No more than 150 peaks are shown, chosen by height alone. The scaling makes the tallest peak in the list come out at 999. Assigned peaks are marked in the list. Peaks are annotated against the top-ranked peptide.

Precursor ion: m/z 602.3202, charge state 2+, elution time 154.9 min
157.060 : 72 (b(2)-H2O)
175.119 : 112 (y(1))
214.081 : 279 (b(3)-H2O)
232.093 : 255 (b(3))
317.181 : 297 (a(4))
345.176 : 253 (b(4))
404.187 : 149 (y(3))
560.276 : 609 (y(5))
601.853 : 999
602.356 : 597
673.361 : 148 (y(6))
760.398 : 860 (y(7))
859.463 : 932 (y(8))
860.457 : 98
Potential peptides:
* SSGIVSLGVGD[+57.0215]R | 75%

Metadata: Organism of origin: Homo sapiens. The study asks how interferon-gamma pre-conditioning of human adipose tissue-derived mesenchymal stem cells changes the protein cargo of their small extracellular vesicles, which are tested as a therapy for liver cirrhosis. Vesicles from unstimulated and IFN-gamma-stimulated cells were compared by label-free proteomics, one preparation per condition. Recorded for this sample: strain: adipose tissue-derived mesenchymal stem cells (passage 4); material: small extracellular vesicles from culture supernatant; treatment: none (control); medium: serum-free advanced DMEM with GlutaMAX; time: 48 h conditioning; extract: ultracentrifugation-enriched small extracellular vesicles, tryptic digest. Peptides were produced with trypsin as the protease. The spectra were recorded on Q Exactive HF.